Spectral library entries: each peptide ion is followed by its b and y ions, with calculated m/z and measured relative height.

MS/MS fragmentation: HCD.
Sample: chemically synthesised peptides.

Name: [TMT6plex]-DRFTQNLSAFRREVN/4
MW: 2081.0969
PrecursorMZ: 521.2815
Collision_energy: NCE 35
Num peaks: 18
133.061 7 y1
251.153 10 b2²⁺
345.197 10 b1
439.240 13 b5²⁺
489.759 7 y8²⁺
496.262 53 b6²⁺
517.273 100 y4
522.618 3 b11³⁺
546.301 7 y9²⁺
552.804 10 b7²⁺
574.651 3 b12³⁺
579.976 7 y14³⁺
596.320 10 b8²⁺
603.323 23 y10²⁺
631.838 7 b9²⁺
667.352 13 y11²⁺
717.876 7 y12²⁺
791.410 3 y13²⁺

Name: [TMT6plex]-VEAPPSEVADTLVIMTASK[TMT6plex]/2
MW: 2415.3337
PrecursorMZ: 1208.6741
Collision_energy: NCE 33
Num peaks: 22
329.239 21 b1
376.276 18 y1
458.281 67 b2
463.308 23 y2
529.318 100 b3
534.345 9 y3
626.371 13 b4
635.393 14 y4
766.433 22 y5
879.517 19 y6
939.498 12 b7
944.519 57 y16²⁺
978.586 11 y7
1038.567 5 b8
1091.670 3 y8
1109.604 5 b9
1192.717 15 y9
1224.631 12 b10
1378.781 8 y11
1438.763 3 b12
1477.850 5 y12
1888.030 11 y16

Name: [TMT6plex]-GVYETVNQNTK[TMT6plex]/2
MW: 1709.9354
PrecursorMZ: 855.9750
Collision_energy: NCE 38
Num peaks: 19
287.192 86 b1
376.276 70 y1
386.260 100 b2
477.323 39 y2
549.323 39 b3
591.366 33 y3
678.366 53 b4
719.425 18 y4
779.414 42 b5
833.468 39 y5
878.482 23 b6
932.536 11 y6
992.525 16 b7
1033.584 14 y7
1120.584 11 b8
1162.627 9 y8
1234.627 5 b9
1325.690 9 y9
1335.674 2 b10

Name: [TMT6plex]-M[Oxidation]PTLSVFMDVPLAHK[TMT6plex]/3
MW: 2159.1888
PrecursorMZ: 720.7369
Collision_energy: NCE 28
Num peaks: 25
257.171 11 y2²⁺
292.690 13 y3²⁺
349.232 3 y4²⁺
376.276 19 y1
377.206 9 b1
397.758 100 y5²⁺
447.292 55 y6²⁺
504.806 3 y7²⁺
513.335 35 y2
570.326 3 y8²⁺
584.372 18 y3
643.860 2 y9²⁺
688.390 10 b4
697.456 9 y4
775.422 10 b5
794.509 89 y5
874.491 34 b6
892.503 5 y14²⁺
1008.604 4 y7
1021.559 10 b7
1139.644 2 y8
1152.599 2 b8
1267.626 28 b9
1286.713 2 y9
1366.695 19 b10

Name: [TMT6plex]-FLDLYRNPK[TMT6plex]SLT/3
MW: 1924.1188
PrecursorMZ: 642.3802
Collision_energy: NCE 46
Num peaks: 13
120.066 3 y1
377.239 26 b1
490.323 16 b2
519.303 12 b6²⁺
576.324 3 b7²⁺
604.353 6 y8²⁺
605.350 100 b3
660.896 7 y9²⁺
677.440 4 y4
718.434 33 b4
774.492 16 y5
881.497 10 b5
888.535 4 y6

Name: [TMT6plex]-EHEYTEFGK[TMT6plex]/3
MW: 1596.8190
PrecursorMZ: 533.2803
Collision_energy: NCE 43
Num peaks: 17
248.639 49 b2²⁺
290.686 1 y3²⁺
313.161 71 b3²⁺
359.213 61 b1
376.276 24 y1
394.692 16 b4²⁺
433.297 96 y2
445.216 3 b5²⁺
496.272 100 b2
509.738 1 b6²⁺
580.366 46 y3
625.314 53 b3
709.408 14 y4
788.378 5 b4
810.456 8 y5
889.425 2 b5
973.519 1 y6

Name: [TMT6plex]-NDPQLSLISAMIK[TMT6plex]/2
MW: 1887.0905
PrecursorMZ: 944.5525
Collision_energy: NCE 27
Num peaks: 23
344.213 5 b1
376.276 23 y1
459.240 100 b2
489.360 7 y2
620.400 6 y3
684.351 3 b4
691.437 4 y4
715.436 2 y11²⁺
778.469 14 y5
797.435 8 b5
884.468 7 b6
891.553 8 y6
997.552 7 b7
1004.638 5 y7
1091.670 9 y8
1110.636 11 b8
1197.668 3 b9
1204.754 4 y9
1268.705 3 b10
1399.745 5 b11
1429.865 66 y11
1512.829 10 b12
1544.892 4 y12

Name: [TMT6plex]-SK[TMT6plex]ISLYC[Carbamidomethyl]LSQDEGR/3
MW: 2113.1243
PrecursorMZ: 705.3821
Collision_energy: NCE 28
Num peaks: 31
175.119 12 y1
181.095 2 y3²⁺
232.140 53 y2
317.202 4 b1
337.734 14 b2²⁺
361.183 100 y3
394.276 24 b3²⁺
437.792 45 b4²⁺
476.210 8 y4
482.711 3 y8²⁺
494.334 50 b5²⁺
564.243 2 y9²⁺
575.865 47 b6²⁺
604.269 7 y5
655.881 50 b7²⁺
691.301 27 y6
712.423 34 b8²⁺
755.939 16 b9²⁺
787.544 2 b3
804.385 14 y7
819.968 5 b10²⁺
877.482 50 b11²⁺
899.472 3 y13²⁺
942.003 17 b12²⁺
964.415 11 y8
970.514 5 b13²⁺
987.660 2 b5
1127.479 9 y9
1150.724 3 b6
1240.563 3 y10
1327.595 3 y11